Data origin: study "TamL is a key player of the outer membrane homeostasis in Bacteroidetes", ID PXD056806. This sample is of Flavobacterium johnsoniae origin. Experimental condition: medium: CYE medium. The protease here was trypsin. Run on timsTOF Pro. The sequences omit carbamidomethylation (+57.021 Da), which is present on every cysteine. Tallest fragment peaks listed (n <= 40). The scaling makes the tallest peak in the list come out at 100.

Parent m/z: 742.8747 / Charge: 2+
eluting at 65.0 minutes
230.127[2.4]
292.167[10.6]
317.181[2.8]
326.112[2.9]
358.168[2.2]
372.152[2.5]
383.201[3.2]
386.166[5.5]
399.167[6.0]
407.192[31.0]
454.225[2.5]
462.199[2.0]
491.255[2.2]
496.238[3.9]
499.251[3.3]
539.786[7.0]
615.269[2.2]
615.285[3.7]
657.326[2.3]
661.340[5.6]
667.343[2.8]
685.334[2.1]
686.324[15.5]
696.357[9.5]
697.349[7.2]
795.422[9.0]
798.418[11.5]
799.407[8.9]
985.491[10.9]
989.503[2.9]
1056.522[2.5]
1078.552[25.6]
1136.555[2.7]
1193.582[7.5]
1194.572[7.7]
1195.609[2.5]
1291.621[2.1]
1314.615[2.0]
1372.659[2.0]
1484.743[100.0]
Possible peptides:
1. YKDPWVTVFSDK 0.99
Precursor mass error: +0.1 ppm | Matched intensity: 65% | Bonds covered: 7 of 11
What each peak is:
b2: 292.167
DPW internal: 399.167
b3: 407.192
y8^2: 491.255
y4: 496.238
y9^2: 539.786
y11^2: 661.340
y6: 696.357
y7: 795.422
b8: 989.503
y9: 1078.552
y10: 1193.582
prec: 1484.743
Probable co-eluting peptide: IGEQAWIAYYNR, 2+, precursor 742.37. Ions: b5 499.251, y4 615.285, b6 685.334, y5 686.324, b7 798.418, y6 799.407, y7 985.491, y8 1056.522